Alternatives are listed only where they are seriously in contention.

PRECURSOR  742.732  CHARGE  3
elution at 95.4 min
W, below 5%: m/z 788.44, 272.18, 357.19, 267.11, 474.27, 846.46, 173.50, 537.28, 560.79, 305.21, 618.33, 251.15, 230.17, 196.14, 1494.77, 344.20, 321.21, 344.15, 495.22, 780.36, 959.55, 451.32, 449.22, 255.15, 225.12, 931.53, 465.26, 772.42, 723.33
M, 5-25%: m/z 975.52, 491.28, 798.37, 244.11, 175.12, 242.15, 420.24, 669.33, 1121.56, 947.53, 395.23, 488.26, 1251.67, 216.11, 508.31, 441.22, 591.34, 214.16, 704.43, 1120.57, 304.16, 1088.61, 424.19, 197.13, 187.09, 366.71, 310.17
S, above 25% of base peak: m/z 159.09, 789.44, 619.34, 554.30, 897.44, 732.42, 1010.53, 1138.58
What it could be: {"(+304.21)-DAQIGWIQIVEDLHER": "99%"}
Theoretical neutral mass: 2225.1765 Da; Cleavages seen: 15 of 15
Ions assigned:
imm(W)	159.09
y(1)	175.12
QI-CO internal	214.16
GW-CO internal	216.11
QI internal	242.15
GW internal	244.11
LH internal	251.15
HE internal	267.11
y(2)	304.16
whole tag	305.21
VED internal	344.15
IGW internal	357.19
b(1)	420.24
y(3)-NH3	424.19
y(3)	441.22
y(7) 2+	449.22
b(2)	491.28
EDLH internal	495.22
y(4)-NH3	537.28
y(4)	554.30
y(9)-H2O 2+	560.79
a(3)	591.34
b(3)	619.34
y(5)	669.33
a(4)	704.43
b(4)	732.42
b(5)-NH3	772.42
y(6)-H2O	780.36
b(5)	789.44
y(6)	798.37
y(7)	897.44
a(6)	947.53
b(6)	975.52
y(8)	1010.53
b(7)	1088.61
y(9)-H2O	1120.57
y(9)-NH3	1121.56
y(9)	1138.58
y(10)	1251.67
y(12)	1494.77

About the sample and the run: This sample is of Rattus norvegicus origin. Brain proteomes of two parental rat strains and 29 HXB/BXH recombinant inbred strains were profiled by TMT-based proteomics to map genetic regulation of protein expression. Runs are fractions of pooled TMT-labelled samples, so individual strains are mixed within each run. Recorded for this sample: material: whole brain. Proteolysis: trypsin. Instrument: Orbitrap Fusion (fragmentation by HCD).